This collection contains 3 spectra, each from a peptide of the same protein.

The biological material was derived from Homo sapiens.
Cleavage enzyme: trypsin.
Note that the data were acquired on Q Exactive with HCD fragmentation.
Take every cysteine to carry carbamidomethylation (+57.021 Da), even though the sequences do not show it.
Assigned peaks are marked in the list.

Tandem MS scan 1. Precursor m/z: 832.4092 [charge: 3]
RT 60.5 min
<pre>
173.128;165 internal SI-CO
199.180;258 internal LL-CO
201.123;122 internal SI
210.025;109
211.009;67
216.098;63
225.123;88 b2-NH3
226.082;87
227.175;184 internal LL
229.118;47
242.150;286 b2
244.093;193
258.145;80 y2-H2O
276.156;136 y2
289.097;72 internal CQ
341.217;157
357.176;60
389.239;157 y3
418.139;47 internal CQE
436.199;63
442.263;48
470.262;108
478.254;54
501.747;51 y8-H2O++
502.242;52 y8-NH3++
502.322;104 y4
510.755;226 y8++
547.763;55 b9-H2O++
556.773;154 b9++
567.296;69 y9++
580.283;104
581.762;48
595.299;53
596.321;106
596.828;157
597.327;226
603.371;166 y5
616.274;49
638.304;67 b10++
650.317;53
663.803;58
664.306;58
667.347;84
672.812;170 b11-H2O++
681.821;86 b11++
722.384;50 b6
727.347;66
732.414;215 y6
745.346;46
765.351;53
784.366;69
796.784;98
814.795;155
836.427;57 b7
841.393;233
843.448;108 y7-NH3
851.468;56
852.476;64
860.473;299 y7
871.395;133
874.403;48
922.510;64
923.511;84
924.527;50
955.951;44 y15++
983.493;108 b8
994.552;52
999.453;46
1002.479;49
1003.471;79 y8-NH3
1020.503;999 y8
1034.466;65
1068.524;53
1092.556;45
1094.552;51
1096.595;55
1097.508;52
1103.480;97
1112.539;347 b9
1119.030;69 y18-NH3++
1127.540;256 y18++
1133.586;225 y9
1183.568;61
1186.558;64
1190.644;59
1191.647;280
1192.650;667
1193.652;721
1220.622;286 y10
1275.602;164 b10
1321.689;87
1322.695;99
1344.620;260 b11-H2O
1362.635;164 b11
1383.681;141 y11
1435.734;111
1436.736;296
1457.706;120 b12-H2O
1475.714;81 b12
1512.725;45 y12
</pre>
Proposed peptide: IQTLEHNFEYSICQETLLEK (0.99)

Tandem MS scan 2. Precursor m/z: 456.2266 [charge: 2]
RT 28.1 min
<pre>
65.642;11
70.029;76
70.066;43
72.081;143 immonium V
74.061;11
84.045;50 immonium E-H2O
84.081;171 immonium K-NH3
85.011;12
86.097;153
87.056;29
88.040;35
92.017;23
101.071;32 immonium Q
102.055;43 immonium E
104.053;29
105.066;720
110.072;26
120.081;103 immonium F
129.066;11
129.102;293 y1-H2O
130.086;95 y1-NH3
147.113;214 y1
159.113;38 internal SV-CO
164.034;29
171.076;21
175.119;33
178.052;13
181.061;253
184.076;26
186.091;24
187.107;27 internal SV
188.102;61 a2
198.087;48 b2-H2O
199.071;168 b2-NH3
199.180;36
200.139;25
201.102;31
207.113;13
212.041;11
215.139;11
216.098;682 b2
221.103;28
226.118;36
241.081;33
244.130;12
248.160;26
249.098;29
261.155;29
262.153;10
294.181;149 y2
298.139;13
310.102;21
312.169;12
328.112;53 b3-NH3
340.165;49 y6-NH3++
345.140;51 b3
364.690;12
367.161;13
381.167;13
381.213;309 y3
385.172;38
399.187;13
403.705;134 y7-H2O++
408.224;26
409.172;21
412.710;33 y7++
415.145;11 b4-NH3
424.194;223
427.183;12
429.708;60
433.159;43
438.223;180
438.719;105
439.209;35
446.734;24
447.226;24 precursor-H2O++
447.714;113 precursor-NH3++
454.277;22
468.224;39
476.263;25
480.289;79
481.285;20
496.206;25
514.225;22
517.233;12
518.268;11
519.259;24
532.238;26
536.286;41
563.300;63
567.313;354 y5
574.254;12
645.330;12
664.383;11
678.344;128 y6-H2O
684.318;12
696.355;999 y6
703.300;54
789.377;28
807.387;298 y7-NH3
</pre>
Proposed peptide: SQESVSFK (0.99)

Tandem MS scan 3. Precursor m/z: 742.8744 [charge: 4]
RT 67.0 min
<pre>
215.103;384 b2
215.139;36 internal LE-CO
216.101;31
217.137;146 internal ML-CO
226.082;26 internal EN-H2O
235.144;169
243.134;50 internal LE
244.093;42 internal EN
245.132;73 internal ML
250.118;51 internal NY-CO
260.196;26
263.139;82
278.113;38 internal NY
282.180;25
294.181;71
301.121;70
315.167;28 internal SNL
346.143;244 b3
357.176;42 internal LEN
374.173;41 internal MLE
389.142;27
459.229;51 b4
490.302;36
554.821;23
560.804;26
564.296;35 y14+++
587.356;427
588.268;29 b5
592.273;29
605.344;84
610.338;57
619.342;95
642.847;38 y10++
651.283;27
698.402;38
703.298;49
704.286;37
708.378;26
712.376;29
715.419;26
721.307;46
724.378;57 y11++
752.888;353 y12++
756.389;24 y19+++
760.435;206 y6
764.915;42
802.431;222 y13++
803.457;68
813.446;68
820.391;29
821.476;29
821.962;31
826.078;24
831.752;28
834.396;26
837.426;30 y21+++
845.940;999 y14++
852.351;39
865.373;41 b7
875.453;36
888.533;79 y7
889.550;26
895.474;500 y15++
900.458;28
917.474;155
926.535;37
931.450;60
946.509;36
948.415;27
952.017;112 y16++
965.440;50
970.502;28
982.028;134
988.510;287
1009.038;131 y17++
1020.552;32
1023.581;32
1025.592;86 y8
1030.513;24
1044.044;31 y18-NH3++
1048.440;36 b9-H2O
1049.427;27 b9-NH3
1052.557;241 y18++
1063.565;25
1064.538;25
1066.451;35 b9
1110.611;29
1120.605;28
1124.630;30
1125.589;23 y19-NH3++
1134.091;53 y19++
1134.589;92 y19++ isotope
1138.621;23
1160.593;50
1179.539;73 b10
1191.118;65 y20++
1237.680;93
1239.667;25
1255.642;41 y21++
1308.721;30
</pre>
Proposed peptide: DVMLENYSNLVSVGYCVHKPEVIFR (0.99)

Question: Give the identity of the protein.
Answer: Zinc finger protein 33A (ZNF33A, Q06730).

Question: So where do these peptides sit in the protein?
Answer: SQESVSFK (8-15), DVMLENYSNLVSVGYCVHKPEVIFR (39-63), IQTLEHNFEYSICQETLLEK (211-230).

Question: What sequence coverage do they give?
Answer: Sequence coverage: 53/810 residues, 7%.